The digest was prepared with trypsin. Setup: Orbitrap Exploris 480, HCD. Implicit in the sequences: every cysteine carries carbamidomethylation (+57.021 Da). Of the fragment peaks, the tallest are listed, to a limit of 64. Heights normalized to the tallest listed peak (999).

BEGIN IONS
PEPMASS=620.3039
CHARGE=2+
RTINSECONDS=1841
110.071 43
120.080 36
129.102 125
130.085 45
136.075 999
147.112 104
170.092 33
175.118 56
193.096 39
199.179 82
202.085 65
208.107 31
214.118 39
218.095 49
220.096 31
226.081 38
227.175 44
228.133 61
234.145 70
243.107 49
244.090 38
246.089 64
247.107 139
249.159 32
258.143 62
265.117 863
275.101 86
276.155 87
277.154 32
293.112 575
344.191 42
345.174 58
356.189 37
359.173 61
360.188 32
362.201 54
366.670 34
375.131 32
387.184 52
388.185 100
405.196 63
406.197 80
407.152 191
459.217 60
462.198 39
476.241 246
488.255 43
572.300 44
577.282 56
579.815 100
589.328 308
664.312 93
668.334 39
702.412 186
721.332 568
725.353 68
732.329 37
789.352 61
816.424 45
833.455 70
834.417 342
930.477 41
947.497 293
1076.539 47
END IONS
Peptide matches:
* YENMILNQSK, almost certain, 99%
Modifications: none | Elemental formula: C53H86N14O18S | Monoisotopic mass: 1238.5965 Da | Precursor error: -2.6 ppm | Explained intensity: 67% | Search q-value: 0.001 | Observed mass: 1238.593 Da
Fragment annotation: 147.112 -> y1; 234.145 -> y2; 362.201 -> y3; 476.241 -> y4; 589.328 -> y5; 702.412 -> y6; 833.455 -> y7; 947.497 -> y8; 1076.539 -> y9; 293.112 -> b2; 407.152 -> b3; 129.102 -> y1-H2O; 130.085 -> y1-NH3; 344.191 -> y3-H2O; 345.174 -> y3-NH3; 459.217 -> y4-NH3; 572.300 -> y5-NH3; 816.424 -> y7-NH3; 930.477 -> y8-NH3; 275.101 -> b2-H2O; 265.117 -> a2; 199.179 -> IL-CO internal; 218.095 -> NM-CO internal; 226.081 -> EN-H2O internal; 227.175 -> IL internal; 228.133 -> LN internal; 243.107 -> NQ internal; 244.090 -> EN internal; 246.089 -> NM internal; 356.189 -> LNQ internal; 359.173 -> NMI internal; 375.131 -> ENM internal; 136.075 -> imm Y